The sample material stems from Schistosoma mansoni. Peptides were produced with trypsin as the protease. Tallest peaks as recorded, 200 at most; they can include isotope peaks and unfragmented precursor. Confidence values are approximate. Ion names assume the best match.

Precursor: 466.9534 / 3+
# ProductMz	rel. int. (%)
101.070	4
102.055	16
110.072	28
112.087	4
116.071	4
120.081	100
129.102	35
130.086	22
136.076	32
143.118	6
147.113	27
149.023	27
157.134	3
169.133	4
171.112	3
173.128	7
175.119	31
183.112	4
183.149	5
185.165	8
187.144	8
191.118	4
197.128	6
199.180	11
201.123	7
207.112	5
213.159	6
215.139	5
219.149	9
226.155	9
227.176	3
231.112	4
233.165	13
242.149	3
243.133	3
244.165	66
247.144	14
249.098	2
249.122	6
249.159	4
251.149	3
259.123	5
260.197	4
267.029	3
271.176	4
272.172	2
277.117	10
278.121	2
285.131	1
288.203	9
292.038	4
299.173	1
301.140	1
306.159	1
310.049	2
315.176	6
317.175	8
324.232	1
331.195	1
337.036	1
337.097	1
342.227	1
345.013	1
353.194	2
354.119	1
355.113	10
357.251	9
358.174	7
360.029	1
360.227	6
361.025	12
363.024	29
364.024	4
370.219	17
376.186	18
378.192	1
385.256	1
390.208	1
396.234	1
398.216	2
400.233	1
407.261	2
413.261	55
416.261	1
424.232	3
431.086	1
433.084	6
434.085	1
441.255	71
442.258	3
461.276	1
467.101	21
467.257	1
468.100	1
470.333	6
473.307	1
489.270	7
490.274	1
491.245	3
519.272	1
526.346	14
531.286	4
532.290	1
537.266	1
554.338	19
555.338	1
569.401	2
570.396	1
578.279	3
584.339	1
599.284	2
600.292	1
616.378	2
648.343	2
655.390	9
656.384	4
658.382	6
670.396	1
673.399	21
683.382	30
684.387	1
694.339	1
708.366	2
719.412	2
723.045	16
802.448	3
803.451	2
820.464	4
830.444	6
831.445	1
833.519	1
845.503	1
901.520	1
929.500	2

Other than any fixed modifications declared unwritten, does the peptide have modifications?
No, none to report.

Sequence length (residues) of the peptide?
The peptide is 12 residues long.

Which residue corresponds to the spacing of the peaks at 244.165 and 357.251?
The residue mass of leucine or isoleucine (L/I) is 113.084, which matches the gap of 113.086.

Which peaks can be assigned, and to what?
147.113: y1, 244.165: y2, 357.251: y3, 470.333: y4, 569.401: y5, 845.503: y7, 370.219: b3, 441.255: b4, 554.338: b5, 683.382: b6, 830.444: b7, 129.102: y1-H2O, 130.086: y1-NH3, 226.155: y2-H2O, 120.081: b2-NH3++, 353.194: b3-NH3, 424.232: b4-NH3, 342.227: a3, 413.261: a4, 526.346: a5, 655.390: a6, 461.276: prec-NH3+++, 299.173: int. NAI, 358.174: int. EFV-H2O, 360.227: int. FVI, 376.186: int. EFV, 473.307: int. FVII, 489.270: int. IEFV, 102.055: E immonium, 112.087: R-NH3 immonium, 442.258: b4 13C, 490.274: int. IEFV 13C, 555.338: b5 13C, 684.387: b6 13C, 831.445: b7 13C

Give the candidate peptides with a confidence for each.
RVNAIEFVIIPK
Estimated confidence: 0.99
Also possible: n/a

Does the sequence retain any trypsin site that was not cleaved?
Uncut after R1; total 1.

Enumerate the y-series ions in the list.
y1, y2, y3, y4, y5 and y7.